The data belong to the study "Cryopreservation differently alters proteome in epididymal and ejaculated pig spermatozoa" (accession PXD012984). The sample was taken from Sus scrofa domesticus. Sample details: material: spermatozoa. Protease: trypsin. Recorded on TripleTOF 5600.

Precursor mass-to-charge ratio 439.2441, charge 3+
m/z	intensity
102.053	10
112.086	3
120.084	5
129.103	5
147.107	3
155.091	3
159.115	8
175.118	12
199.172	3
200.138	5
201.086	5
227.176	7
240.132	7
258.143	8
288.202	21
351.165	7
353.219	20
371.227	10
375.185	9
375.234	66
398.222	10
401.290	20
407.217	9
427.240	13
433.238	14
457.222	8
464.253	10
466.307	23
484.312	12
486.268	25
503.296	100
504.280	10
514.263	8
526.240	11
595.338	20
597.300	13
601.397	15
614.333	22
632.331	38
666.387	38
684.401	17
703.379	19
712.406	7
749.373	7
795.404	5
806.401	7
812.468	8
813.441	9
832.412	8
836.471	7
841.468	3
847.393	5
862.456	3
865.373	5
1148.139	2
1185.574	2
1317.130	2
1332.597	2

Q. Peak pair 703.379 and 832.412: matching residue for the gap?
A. Subtraction gives 129.033, which matches the residue mass of glutamate (E) (129.043).

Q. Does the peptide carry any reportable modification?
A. No.

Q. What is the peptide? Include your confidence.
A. EKLLEAEQSLR - 99%

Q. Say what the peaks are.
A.
102.053: a(1)
112.086: immonium R-NH3
175.118: y(1)
201.086: int. EA
227.176: int. LL
240.132: b(2)-H2O
258.143: b(2)
288.202: y(2)
353.219: b(3)-H2O
371.227: b(3)
375.234: y(3)
398.222: b(7)-H2O++
407.217: b(7)++
433.238: p-H2O+++
464.253: y(8)-H2O++
466.307: b(4)-H2O
484.312: b(4)
486.268: y(4)-NH3
503.296: y(4)
595.338: b(5)-H2O
614.333: y(5)-H2O
632.331: y(5)
666.387: b(6)-H2O
684.401: b(6)
703.379: y(6)
813.441: b(7)
832.412: y(7)